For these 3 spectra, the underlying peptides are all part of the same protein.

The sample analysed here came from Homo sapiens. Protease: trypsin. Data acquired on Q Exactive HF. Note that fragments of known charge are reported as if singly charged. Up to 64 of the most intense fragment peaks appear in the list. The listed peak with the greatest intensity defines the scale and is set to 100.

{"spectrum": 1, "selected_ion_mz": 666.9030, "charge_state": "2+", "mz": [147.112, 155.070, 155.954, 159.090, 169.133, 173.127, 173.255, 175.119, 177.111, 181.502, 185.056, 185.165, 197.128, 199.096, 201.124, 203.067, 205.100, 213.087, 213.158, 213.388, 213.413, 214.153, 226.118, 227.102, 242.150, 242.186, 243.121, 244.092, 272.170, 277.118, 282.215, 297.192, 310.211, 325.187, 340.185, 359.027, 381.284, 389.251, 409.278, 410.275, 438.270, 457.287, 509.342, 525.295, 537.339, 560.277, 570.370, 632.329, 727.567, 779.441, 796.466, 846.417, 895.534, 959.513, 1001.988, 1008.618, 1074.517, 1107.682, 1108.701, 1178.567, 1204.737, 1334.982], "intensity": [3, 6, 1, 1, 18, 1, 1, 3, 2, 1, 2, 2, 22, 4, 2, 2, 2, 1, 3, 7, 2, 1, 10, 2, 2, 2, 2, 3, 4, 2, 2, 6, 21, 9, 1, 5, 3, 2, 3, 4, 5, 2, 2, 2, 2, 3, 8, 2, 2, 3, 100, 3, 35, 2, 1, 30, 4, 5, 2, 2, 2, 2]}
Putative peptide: GAPVIVPELGKPR - 0.99
Fragment assignments:
169.133	internal PV-CO
175.119	y1
185.165	internal VI-CO
197.128	internal PV
213.158	internal VI
226.118	b3
227.102	internal PE
272.170	y2
297.192	a4
310.211	internal PVI
325.187	b4
340.185	internal PEL
409.278	internal PVIV
410.275	a5
438.270	b5
457.287	y4
509.342	a6
537.339	b6
570.370	y5
779.441	y7-NH3
796.466	y7
895.534	y8
1008.618	y9
1107.682	y10
1204.737	y11

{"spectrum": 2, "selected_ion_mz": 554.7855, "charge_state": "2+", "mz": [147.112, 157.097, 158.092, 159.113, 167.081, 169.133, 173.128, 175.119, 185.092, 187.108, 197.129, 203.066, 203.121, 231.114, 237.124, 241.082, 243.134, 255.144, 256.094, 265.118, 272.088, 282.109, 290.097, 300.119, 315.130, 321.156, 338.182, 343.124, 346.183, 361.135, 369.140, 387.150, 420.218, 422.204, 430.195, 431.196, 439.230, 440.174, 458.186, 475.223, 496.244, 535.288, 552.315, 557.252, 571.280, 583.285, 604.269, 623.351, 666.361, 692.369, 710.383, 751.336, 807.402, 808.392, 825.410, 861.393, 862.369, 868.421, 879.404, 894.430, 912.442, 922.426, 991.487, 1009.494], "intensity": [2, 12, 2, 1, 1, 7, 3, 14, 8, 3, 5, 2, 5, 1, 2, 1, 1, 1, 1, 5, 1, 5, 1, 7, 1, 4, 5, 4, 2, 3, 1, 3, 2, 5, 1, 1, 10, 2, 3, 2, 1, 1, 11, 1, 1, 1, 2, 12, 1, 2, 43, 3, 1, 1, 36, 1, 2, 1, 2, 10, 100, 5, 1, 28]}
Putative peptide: VPSDSAITYR - 0.99
Fragment assignments:
157.097	internal PS-CO
158.092	y1-NH3
167.081	internal PS-H2O
169.133	a2
175.119	y1
185.092	internal PS
197.129	b2
203.066	internal SD
237.124	internal TY-CO
265.118	internal TY
272.088	internal SDS-H2O
282.109	internal PSD-H2O
290.097	internal SDS
300.119	internal PSD
321.156	y2-NH3
338.182	y2
361.135	internal SDSA
387.150	internal PSDS
422.204	y3-NH3
439.230	y3
458.186	internal PSDSA
496.244	y9-H2O++
535.288	y4-NH3
552.315	y4
557.252	b6
623.351	y5
692.369	y6-H2O
710.383	y6
807.402	y7-H2O
825.410	y7
894.430	y8-H2O
912.442	y8
991.487	y9-H2O
1009.494	y9

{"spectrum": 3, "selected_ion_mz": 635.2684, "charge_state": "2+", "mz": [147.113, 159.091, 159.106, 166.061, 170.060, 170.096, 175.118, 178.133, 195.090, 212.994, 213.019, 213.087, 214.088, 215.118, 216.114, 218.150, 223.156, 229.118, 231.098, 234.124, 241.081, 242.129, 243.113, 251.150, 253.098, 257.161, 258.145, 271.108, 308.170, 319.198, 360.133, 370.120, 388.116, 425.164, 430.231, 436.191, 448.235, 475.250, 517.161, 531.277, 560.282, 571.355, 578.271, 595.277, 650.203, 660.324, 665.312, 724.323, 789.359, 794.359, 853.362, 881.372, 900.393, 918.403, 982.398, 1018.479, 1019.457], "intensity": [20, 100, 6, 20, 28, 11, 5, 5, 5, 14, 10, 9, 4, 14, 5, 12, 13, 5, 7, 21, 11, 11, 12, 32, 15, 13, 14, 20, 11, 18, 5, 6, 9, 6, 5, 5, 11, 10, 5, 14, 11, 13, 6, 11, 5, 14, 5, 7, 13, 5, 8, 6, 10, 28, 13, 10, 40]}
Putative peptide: WTEEEM[Oxidation]ETAK - 0.99
Fragment assignments:
147.113	y1
159.091	imm. W
218.150	y2
319.198	y3
430.231	y4-H2O
531.277	y5-CH4SO
595.277	y5
660.324	y6-CH4SO
724.323	y6
789.359	y7-CH4SO
853.362	y7
918.403	y8-CH4SO
982.398	y8
1019.457	y9-CH4SO

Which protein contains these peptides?
Nuclear receptor corepressor 2 (NCOR2, Q9Y618).